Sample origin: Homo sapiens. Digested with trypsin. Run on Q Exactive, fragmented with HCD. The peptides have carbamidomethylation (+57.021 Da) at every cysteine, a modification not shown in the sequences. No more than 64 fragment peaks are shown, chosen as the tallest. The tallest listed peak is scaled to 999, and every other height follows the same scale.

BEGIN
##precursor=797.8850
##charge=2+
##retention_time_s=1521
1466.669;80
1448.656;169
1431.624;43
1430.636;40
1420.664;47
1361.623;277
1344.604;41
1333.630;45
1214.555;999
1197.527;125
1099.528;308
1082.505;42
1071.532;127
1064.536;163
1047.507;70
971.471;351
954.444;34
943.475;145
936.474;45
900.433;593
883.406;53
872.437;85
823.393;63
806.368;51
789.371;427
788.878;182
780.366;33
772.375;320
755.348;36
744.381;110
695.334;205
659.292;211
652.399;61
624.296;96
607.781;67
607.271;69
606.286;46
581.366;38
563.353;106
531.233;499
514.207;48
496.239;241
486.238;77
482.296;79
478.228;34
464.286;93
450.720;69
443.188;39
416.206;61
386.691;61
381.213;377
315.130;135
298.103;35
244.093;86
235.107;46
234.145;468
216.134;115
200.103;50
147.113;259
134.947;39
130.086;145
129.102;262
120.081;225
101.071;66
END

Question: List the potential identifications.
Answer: RMQDQLQAQDFSK
Certainty: 99%

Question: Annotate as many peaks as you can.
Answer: 1214.555: b10 | 900.433: b7 | 531.233: b4 | 234.145: y2 | 789.371: precursor-NH3++ | 381.213: y3 | 971.471: b8 | 772.375: b6 | 1099.528: b9 | 1361.623: b11 | 129.102: y1-H2O | 147.113: y1 | 496.239: y4 | 120.081: Imm-F | 659.292: b5 | 695.334: y6 | 788.878: precursor-H2O++ | 1448.656: b12 | 1064.536: y9 | 943.475: a8 | 130.086: y1-NH3 | 315.130: internal AQD | 1071.532: a9 | 1197.527: b10-NH3 | 216.134: y2-H2O | 744.381: a6 | 624.296: y5 | 244.093: internal QD | 872.437: a7 | 486.238: b8++ | 1047.507: y9-NH3 | 607.271: y5-NH3 | 450.720: b7++ | 607.781: b10++ | 101.071: Imm-Q | 823.393: y7 | 386.691: b6++ | 416.206: b3 | 883.406: b7-NH3 | 806.368: y7-NH3 | 200.103: internal QA | 514.207: b4-NH3 | 1420.664: a12 | 606.286: y5-H2O | 235.107: internal FS | 936.474: y8 | 1333.630: a11 | 1431.624: b12-NH3 | 1082.505: b9-NH3 | 1344.604: b11-NH3 | 1430.636: b12-H2O | 443.188: internal QAQD | 755.348: b6-NH3 | 954.444: b8-NH3 | 478.228: y4-H2O

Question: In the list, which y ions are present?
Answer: y1, y2, y3, y4, y5, y6, y7, y8 and y9.

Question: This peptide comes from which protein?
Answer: EH domain-containing protein 3 (EHD3, Q9NZN3), residues 358 to 370.